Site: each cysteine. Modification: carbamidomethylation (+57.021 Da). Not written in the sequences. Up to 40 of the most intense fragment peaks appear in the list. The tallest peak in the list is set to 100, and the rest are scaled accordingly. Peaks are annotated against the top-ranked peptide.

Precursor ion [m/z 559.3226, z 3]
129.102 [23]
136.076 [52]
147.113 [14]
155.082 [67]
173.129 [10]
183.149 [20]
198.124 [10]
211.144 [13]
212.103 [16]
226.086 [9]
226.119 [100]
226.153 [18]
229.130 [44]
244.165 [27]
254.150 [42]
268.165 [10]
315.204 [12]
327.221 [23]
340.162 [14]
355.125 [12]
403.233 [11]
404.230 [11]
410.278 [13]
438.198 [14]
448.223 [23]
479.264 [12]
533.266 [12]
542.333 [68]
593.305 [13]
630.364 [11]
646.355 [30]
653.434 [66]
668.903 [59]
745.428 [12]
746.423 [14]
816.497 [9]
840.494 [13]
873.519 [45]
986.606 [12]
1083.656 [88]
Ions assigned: 147.113 [y_1], 244.165 [y_2], 315.204 [y_3], 653.434 [y_6], 327.221 [y_6^2], 816.497 [y_7], 873.519 [y_8], 986.606 [y_9], 1083.656 [y_10], 542.333 [y_10^2], 668.903 [y_13^2], 212.103 [b_3], 340.162 [b_4], 593.305 [b_7], 129.102 [y_1-H2O], 226.153 [y_2-H2O], 155.082 [internal GP], 183.149 [internal PL-CO], 198.124 [internal PQ-CO], 211.144 [internal PL], 226.119 [internal PQ], 254.150 [internal PGV], 268.165 [internal PLG], 410.278 [internal PIKA], 479.264 [internal PQPGV], 136.076 [Imm-Y]
Potential peptides:
1. GGPQPGVPLGYPIKAPK - 0.99
Molecular formula: C79H126N20O20
Calculated monoisotopic mass: 1674.9457 Da
Error: +0.1 ppm
Cleavages seen: 10 of 16
Protein: Elastin (ELN, P15502)
Residues: 196-212
Measured neutral mass: 1674.946 Da

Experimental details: The sample was sourced from Homo sapiens. Experimental condition: material: lung tissue; clinical group: adjacent non-malignant lung tissue; method: nanoLC-MS/MS, Q Exactive Plus, data-dependent, label-free. Ion dissociation was performed by HCD.